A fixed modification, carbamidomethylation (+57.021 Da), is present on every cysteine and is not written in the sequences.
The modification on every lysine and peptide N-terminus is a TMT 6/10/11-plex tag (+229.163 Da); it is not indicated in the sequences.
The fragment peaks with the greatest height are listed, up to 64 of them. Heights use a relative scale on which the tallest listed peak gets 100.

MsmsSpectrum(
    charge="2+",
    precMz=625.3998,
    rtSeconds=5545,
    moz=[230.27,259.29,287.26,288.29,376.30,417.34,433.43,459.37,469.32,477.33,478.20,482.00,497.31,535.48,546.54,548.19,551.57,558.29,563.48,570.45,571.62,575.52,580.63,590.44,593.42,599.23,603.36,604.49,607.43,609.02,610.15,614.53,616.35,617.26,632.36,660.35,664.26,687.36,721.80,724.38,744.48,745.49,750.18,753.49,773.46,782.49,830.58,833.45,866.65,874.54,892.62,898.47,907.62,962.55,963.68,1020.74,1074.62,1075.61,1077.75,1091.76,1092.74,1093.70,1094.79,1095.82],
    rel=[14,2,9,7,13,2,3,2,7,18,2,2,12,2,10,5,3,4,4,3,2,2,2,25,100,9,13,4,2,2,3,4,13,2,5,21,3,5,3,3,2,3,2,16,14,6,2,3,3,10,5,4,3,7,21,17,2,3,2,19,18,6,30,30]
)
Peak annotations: y1 376.30; y2 477.33; y3 590.44; y4 753.49; y5 866.65; y6 963.68; b1 287.26; b3 497.31; b4 660.35; b5 773.46; b6 874.54; y2-H2O 459.37; a1 259.29; a3 469.32; a4 632.36; a5 745.49; precursor-H2O 2+ 616.35; y2 isotope 478.20
Plausible peptides:
* GPLYLTK [high]
PTMs: only the fixed ones
Molecular formula: C54[13C]8H102N10[15N]2O14
Calculated mass: 1248.7848 Da
Cleavages seen: 6 of 6
Protein: Trafficking protein particle complex subunit 13 (PAPYR_2896, A0ABQ8UNB9)
Protein's organism: Paratrimastix pyriformis
Observed mass: 1248.785 Da
Stretches of unproven order: none

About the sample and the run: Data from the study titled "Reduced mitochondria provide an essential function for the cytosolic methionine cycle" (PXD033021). Sample origin: Paratrimastix pyriformis. Sample details: material: cells; tmt channels: differential centrifugation subcellular fractions (LOPIT). Protein digestion was performed with trypsin. Acquired on Orbitrap Fusion with CID. Fragments were measured at unit resolution, so match them within 0.5 m/z.